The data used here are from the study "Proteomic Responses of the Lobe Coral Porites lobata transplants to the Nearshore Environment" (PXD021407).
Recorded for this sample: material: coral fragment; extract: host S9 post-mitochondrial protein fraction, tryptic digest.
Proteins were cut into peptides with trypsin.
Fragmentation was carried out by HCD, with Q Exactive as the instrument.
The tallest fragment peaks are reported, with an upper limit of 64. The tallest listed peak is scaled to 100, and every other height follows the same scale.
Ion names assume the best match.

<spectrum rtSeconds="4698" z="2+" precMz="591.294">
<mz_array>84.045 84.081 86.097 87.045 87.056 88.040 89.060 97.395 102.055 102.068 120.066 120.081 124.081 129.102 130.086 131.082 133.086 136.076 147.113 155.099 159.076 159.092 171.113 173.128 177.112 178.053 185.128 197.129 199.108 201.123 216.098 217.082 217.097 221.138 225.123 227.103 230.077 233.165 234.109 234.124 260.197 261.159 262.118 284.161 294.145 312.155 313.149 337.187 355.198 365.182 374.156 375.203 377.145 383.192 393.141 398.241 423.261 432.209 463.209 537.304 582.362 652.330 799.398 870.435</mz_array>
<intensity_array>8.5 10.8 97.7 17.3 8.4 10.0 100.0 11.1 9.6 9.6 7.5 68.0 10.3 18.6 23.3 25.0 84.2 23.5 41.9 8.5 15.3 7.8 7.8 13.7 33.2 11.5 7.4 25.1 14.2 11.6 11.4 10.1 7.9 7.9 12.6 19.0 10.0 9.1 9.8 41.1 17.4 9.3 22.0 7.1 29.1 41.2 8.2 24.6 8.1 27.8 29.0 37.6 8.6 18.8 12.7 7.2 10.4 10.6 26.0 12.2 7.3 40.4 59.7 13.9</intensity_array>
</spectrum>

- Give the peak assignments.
  y1 = 147.113; y2 = 260.197; y3 = 423.261; y4 = 537.304; y5 = 652.330; y6 = 799.398; y7 = 870.435; b2 = 225.123; b3 = 312.155; b4 = 383.192; y1-18 = 129.102; y1-17 = 130.086; b3-18 = 294.145; b4-18 = 365.182; a1 = 84.045; a2 = 197.129; a3 = 284.161; a4 = 355.198; int. SA-28 = 131.082; int. SA = 159.076; int. LS-28 = 173.128; int. LS = 201.123; int. DN = 230.077; int. FDN = 377.145; int. DNY = 393.141; Imm-K-17 = 84.081; Imm-L/I = 86.097; Imm-N = 87.056; Imm-D = 88.040; Imm-F = 120.081; Imm-Y = 136.076

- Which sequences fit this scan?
  1. (pyro)-QLSAFDNYLK (confidence 99%)

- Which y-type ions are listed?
  y1, y2, y3, y4, y5, y6 and y7.

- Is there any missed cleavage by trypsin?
  Missed cleavages: none.

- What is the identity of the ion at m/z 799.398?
  Identity of m/z 799.398: y6 - the last 6 residues (FDNYLK), charge 1+.